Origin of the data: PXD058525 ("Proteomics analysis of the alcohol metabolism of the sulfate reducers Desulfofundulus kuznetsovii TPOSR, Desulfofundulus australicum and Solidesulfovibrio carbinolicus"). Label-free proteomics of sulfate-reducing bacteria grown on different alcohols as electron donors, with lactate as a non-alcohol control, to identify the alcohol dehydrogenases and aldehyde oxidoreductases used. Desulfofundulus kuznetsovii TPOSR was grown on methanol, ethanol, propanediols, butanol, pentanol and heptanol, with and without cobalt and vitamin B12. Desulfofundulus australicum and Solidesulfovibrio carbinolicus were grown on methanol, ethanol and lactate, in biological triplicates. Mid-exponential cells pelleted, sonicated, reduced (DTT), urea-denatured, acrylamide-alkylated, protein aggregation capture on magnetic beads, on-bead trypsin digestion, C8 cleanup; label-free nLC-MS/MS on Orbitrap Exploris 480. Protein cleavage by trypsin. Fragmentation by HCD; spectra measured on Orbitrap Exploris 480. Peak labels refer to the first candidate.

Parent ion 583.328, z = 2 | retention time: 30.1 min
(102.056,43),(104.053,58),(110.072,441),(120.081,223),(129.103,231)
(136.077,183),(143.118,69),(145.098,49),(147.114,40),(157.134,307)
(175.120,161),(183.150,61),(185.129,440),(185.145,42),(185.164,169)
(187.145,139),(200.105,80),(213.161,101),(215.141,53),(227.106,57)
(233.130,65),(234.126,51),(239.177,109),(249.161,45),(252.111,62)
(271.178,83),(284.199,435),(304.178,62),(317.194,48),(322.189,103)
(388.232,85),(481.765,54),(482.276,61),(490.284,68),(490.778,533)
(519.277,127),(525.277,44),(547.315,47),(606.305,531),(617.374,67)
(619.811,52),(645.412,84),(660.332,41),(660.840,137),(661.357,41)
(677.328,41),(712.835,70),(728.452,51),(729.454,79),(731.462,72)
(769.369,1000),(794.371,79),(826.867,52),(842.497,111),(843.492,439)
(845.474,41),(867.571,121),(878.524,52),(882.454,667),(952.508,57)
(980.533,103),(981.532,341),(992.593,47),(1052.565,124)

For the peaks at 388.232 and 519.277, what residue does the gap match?
The spacing of 131.045 matches methionine (M), whose residue mass is 131.040.

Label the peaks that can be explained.
imm(M) (104.053) | imm(Y) (136.077) | a2 (157.134) | y1 (175.120) | b2 (185.129) | int(VL-CO) (185.164) | int(VL) (213.161) | b3 (284.199) | y3 (317.194) | y4 (388.232) | y5 (519.277) | y6 (606.305) | y7 (769.369) | y8 (882.454) | y9 (981.532) | y10 (1052.565)

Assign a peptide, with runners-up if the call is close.
1. LAVLYSMAAAR 0.99

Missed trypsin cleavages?
No.

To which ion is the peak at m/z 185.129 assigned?
m/z 185.129 is due to b2, that is, the first 2 residues (LA), charge 1+.

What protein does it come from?
histidine kinase (C3Y92_03180, A0A4P6HIE4, Solidesulfovibrio carbinolicus), residues 493 to 503.

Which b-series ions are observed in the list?
b2 and b3.